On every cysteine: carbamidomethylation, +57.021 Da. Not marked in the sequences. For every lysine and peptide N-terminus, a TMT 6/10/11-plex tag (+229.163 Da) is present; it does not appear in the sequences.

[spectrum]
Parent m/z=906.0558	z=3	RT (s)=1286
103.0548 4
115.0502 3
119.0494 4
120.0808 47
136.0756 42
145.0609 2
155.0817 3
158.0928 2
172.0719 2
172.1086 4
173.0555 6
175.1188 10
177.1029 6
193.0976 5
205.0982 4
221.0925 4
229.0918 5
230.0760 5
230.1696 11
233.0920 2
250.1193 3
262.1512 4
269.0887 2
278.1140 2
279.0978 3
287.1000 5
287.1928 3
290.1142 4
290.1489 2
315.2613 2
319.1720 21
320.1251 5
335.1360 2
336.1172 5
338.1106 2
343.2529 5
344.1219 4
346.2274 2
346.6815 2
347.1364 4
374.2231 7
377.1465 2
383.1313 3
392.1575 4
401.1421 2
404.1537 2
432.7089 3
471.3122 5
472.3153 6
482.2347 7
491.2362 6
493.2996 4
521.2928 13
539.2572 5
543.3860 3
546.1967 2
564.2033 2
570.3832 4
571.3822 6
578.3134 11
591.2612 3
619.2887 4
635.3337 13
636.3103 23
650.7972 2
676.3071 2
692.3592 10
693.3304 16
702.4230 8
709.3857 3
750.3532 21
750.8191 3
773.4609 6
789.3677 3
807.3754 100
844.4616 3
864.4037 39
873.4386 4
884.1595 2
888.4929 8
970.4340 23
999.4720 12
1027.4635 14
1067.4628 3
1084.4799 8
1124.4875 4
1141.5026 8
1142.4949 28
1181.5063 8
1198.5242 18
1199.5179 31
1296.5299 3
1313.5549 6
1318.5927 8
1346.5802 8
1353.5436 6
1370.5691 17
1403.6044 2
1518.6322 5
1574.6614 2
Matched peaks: 115.0502 int. GG, 120.0808 imm(F), 136.0756 imm(Y), 145.0609 int. GS, 155.0817 int. GP, 158.0928 y1-NH3, 172.0719 int. GN, 173.0555 int. GD, 175.1188 y1, 177.1029 int. FG-CO, 193.0976 int. GY-CO, 205.0982 int. FG, 221.0925 int. GY, 229.0918 int. GGN, 230.0760 int. GGD, 230.1696 whole tag, 250.1193 int. NY-CO, 262.1512 y2, 278.1140 int. NY, 279.0978 int. YN[+0.9840], 287.1000 int. GGGD, 287.1928 b1, 319.1720 y3, 320.1251 int. N[+0.9840]GF, 335.1360 int. GNY, 336.1172 int. DGY, 344.1219 int. DGGN, 346.2274 a2, 374.2231 b2, 377.1465 int. N[+0.9840]GFG, 392.1575 int. GGNY, 482.2347 y4, 493.2996 a3, 521.2928 b3, 539.2572 y5, 578.3134 b4, 619.2887 y6-NH3, 635.3337 b5, 636.3103 y6, 676.3071 y7-NH3, 692.3592 b6, 693.3304 y7, 750.3532 y8, 789.3677 b7-H2O, 807.3754 b7, 864.4037 b8, 970.4340 y10, 999.4720 a9, 1027.4635 b9, 1067.4628 y11-NH3, 1084.4799 y11, 1124.4875 b10-H2O, 1141.5026 y12, 1142.4949 b10, 1181.5063 b11-H2O, 1198.5242 y13, 1199.5179 b11, 1296.5299 y14-NH3, 1313.5549 y14, 1318.5927 a12, 1346.5802 b12, 1353.5436 y15-NH3, 1370.5691 y15, 1403.6044 b13, 1518.6322 b14, 1574.6614 y17
What it could be:
1. GSFGGGDGYN[+0.9840]GFGDGGNYGGGPGYGSR (confident, 99%)
PTMs: deamidation on N10; Formula: C114[13C]4H159N32[15N]O42; Calculated monoisotopic mass: 2715.1425 Da; Precursor error: +1.1 ppm; Intensity explained: 85%; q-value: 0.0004; Measured neutral mass: 2715.146 Da; Order taken from the database: Y18-G19

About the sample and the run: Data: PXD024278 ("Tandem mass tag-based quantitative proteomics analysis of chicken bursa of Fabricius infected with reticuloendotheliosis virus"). The sample was prepared from Gallus gallus. Conditions of this sample: strain: specific-pathogen-free chicken; material: bursa of Fabricius; fraction: 5. The protein sample was treated with trypsin for digestion. Precursors were fragmented using HCD; instrument: Q Exactive Plus.